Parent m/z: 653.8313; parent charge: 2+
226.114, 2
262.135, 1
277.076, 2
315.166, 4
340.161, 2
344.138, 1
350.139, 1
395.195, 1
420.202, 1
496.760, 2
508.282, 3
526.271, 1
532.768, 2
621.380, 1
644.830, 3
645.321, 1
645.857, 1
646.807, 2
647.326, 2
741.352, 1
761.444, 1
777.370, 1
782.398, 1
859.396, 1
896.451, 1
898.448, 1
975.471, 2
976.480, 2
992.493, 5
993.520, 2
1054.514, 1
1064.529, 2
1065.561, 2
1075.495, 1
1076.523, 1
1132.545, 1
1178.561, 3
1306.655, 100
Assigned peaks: 508.282 -> y4, 621.380 -> y5 +L, 992.493 -> y8 +PNC[Carbamidomethyl], 496.760 -> y8^2, 1178.561 -> y10 +DA, 315.166 -> b3 +KDA, 526.271 -> b5 +PN, 1132.545 -> b10, 975.471 -> y8-17, 226.114 -> b2-18, 395.195 -> b4-17, 644.830 -> parent-18^2, 645.321 -> parent-17^2, 1306.655 -> parent, 976.480 -> y8-17 13C
Top candidate: KDAPNC[Carbamidomethyl]LYLGR
P(correct): 0.99
Modified residues: carbamidomethylation on C6 | Molecular formula: C56H91N17O17S | Theoretical neutral mass: 1305.6500 Da | Intensity explained: 80% | Backbone bonds with an ion: 6 of 10 | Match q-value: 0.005 | Source protein: Glutamine--fructose-6-phosphate aminotransferase [isomerizing] (glmS, A0A1M5R4V5) | Observed mass: 1305.648 Da | Peptide ends: one end was not made by the enzyme | Order not fixed by the main ion series: D2-A3, P4-N5, Y8-G10

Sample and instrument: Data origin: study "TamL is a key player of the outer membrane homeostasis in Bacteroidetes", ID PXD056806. organism=Flavobacterium johnsoniae. Sample conditions: medium: CYE medium. Enzyme: trypsin. What were the spectra measured on? timsTOF Pro.